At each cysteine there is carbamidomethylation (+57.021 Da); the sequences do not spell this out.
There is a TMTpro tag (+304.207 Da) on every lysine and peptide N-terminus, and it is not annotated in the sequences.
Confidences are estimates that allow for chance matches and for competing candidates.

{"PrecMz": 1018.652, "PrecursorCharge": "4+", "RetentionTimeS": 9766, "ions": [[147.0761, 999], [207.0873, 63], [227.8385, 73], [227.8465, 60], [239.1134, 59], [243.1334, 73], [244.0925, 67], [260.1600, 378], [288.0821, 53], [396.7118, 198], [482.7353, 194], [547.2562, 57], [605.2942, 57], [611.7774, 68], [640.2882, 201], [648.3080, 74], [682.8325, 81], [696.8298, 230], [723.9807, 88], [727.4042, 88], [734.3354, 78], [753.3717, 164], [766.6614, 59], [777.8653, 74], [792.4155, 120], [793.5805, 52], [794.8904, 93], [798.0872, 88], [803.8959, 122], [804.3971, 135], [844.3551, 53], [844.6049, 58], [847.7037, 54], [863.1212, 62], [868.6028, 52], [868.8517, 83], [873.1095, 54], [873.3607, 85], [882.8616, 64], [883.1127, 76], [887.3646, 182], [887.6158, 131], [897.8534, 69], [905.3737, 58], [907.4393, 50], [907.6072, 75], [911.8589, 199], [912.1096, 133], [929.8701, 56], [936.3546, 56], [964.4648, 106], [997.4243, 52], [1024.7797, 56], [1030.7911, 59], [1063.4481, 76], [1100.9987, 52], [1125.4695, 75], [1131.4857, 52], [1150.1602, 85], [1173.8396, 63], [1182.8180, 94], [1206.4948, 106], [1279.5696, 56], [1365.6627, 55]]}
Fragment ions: no ion series assigned
Peptide candidates: no confident match
Neutral mass: 4070.579 Da

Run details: Organism of origin: Homo sapiens. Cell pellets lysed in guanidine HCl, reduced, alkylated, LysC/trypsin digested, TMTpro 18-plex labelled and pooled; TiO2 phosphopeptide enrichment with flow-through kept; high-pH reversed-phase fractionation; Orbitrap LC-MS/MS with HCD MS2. Recorded for this sample: method: TMTpro 18-plex, Orbitrap HCD MS2. Digestion was done with trypsin. These are HCD spectra.